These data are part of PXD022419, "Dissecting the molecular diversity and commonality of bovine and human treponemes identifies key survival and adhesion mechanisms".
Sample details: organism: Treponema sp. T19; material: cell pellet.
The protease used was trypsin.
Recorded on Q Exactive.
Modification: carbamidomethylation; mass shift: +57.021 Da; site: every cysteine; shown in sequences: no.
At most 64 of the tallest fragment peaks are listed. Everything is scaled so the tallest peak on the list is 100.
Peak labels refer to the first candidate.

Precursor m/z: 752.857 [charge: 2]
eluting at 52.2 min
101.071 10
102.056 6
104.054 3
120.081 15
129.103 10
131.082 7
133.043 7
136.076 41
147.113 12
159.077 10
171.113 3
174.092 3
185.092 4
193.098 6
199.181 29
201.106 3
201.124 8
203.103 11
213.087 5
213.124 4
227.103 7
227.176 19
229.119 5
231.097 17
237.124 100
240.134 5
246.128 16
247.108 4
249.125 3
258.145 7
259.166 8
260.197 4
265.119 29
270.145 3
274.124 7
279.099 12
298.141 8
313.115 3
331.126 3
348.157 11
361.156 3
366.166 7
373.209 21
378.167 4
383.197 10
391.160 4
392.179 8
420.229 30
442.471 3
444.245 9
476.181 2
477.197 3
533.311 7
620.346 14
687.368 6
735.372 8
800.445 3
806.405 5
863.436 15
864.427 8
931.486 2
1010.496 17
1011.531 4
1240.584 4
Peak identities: 147.11 -> y1 +K; 260.20 -> y2 +I; 420.23 -> y3 +C; 533.31 -> y4 +I; 620.35 -> y5 +S; 735.37 -> y6 +D; 806.41 -> y7 +A; 863.44 -> y8 +G; 1010.50 -> y9 +F; 1240.58 -> y11 +TE; 265.12 -> b2 +TY; 366.17 -> b3 +T; 129.10 -> y1-H2O; 247.11 -> b2-H2O; 348.16 -> b3-H2O; 477.20 -> b4-H2O; 237.12 -> a2; 201.12 -> int. SI; 203.10 -> int. TE-CO; 213.09 -> int. TE-H2O; 231.10 -> int. TE; 246.13 -> int. IC-CO; 274.12 -> int. IC; 331.13 -> int. GADS; 361.16 -> int. SIC; 378.17 -> int. TEF; 391.16 -> int. FGAD; 476.18 -> int. DSIC; 102.06 -> immonium E; 120.08 -> immonium F; 133.04 -> immonium C(cam); 136.08 -> immonium Y
Sequences that fit:
1) TYTEFGADSICIK [firm, 99%]
Elemental formula: C66H101N15O23S | Theoretical neutral mass: 1503.6915 Da | Intensity explained: 65% | Backbone bonds with an ion: 11 of 12 | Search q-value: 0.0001 | Protein match: Oxaloacetate decarboxylase alpha subunit (HMPREF9195_00923, A0AA87TF37) | Measured neutral mass: 1503.699 Da